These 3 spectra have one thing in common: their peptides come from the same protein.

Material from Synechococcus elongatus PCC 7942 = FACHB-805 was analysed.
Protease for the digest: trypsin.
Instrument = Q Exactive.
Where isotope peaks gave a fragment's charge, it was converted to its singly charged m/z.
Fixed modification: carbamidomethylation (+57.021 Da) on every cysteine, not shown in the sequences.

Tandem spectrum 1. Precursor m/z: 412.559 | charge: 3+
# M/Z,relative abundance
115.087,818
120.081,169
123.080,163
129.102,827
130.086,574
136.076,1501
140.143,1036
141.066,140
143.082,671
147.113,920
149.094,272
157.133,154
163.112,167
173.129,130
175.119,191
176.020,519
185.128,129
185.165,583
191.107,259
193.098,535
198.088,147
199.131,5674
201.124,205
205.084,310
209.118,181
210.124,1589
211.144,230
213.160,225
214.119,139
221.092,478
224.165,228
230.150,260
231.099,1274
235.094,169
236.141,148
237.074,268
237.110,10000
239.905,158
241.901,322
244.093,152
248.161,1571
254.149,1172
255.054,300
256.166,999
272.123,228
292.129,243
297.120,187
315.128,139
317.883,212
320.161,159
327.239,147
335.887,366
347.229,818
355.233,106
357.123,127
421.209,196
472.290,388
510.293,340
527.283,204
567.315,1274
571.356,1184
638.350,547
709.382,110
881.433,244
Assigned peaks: {"y1": 147.113, "y2": 248.161, "y3": 347.229, "y4": 510.293, "y5": 567.315, "y6": 638.350, "y7": 709.382, "y9": 881.433, "b2": 143.082, "b3": 256.166, "b4": 355.233, "b6": 527.283, "y1-H2O": 129.102, "y1-NH3": 130.086, "y2-H2O": 230.150, "a2": 115.087, "a4": 327.239, "int. GDA": 244.093, "int. VGD": 272.123, "int. AGY": 292.129, "int. GDAA": 315.128, "int. GYV": 320.161, "int. GYVT": 421.209, "imm. Y": 136.076}
Proposed sequence: AALVGDAAGYVTK [high]

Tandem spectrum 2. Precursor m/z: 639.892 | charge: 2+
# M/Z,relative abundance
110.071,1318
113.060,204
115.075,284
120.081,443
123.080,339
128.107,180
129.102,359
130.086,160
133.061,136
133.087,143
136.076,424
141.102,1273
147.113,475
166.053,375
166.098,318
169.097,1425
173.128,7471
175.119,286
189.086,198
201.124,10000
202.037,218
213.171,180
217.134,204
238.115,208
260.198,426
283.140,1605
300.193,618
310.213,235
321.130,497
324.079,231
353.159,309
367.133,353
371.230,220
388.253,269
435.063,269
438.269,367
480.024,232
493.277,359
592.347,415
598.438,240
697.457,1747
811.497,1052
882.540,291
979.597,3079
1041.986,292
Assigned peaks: {"y1": 147.113, "y2": 260.198, "y3": 388.253, "y6": 697.457, "y7": 811.497, "y8": 882.540, "y9": 979.597, "b2": 201.124, "b3": 300.193, "y1-H2O": 129.102, "y1-NH3": 130.086, "y3-NH3": 371.230, "a2": 173.128, "int. PA-CO": 141.102, "int. PA": 169.097, "int. PAN": 283.140, "int. PLV": 310.213, "int. PLVQ": 438.269, "int. PANPL": 493.277, "int. PANPLV": 592.347}
Proposed sequence: TVVPANPLVQLK [high]

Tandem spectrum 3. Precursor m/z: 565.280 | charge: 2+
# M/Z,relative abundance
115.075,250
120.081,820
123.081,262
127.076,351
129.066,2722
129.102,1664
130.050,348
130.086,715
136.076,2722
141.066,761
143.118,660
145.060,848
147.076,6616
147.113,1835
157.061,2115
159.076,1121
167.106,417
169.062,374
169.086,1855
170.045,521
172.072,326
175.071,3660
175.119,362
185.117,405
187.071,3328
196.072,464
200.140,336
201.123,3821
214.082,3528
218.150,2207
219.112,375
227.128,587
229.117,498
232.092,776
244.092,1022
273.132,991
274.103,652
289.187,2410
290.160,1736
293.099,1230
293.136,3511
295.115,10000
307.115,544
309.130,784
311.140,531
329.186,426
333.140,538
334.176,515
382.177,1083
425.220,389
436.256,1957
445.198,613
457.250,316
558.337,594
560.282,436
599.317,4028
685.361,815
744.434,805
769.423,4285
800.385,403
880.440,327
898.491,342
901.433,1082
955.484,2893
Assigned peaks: {"y1": 147.113, "y2": 218.150, "y3": 289.187, "y4": 436.256, "y5": 599.317, "y7": 769.423, "y9": 955.484, "b2": 175.071, "b3": 232.092, "y1-H2O": 129.102, "y1-NH3": 130.086, "y2-H2O": 200.140, "y2-NH3": 201.123, "b2-H2O": 157.061, "b3-H2O": 214.082, "a2": 147.076, "int. SG": 145.060, "int. GE-CO": 159.076, "int. GE-H2O": 169.062, "int. GE": 187.071, "int. FA": 219.112, "int. GEG": 244.092, "int. SGE": 274.103, "int. YF": 311.140, "int. GIY": 334.176, "int. YFA": 382.177, "imm. F": 120.081, "imm. Y": 136.076}
Proposed sequence: SSGEGIYFAAK [high]

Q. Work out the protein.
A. Geranylgeranyl reductase (Synpcc7942_0385, Q31RA2).

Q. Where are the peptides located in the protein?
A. AALVGDAAGYVTK (316-328), SSGEGIYFAAK (329-339), TVVPANPLVQLK (420-431).

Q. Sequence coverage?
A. 8% coverage, from 36 of 457 residues.